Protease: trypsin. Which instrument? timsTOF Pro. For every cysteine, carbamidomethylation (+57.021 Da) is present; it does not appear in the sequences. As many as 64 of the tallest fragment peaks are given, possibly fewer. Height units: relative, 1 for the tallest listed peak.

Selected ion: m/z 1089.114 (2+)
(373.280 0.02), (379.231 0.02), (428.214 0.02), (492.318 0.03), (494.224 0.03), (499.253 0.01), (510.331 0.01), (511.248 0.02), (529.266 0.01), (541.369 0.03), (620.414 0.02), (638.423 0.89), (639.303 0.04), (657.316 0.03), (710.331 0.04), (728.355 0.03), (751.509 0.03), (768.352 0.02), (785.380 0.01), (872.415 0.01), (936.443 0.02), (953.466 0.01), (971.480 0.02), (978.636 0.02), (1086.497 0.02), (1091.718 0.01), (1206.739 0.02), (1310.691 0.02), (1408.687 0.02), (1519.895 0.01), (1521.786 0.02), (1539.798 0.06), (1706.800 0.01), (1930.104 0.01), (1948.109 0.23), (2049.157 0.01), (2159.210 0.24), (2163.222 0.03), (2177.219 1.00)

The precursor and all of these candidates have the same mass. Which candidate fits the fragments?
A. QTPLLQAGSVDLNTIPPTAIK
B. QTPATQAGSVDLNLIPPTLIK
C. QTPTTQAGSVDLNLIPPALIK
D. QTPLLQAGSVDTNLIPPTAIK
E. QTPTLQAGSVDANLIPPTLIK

C.

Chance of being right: 99%
Interpreted peaks: {"373.280": "y3", "379.231": "int(IPPA)", "428.214": "b4", "492.318": "int(PPALI)", "499.253": "int(PTTQA)", "511.248": "b5-H2O", "529.266": "b5", "541.369": "y5", "638.423": "y6", "639.303": "b6-H2O", "657.316": "b6", "728.355": "b7", "751.509": "y7", "768.352": "b8-NH3", "785.380": "b8", "872.415": "b9", "953.466": "b10-H2O", "971.480": "b10", "978.636": "y9", "1086.497": "b11", "1091.718": "y10", "1206.739": "y11", "1408.687": "b14-H2O", "1521.786": "b15-H2O", "1539.798": "b15", "1930.104": "y19-H2O", "1948.109": "y19", "2049.157": "y20", "2177.219": "precursor"}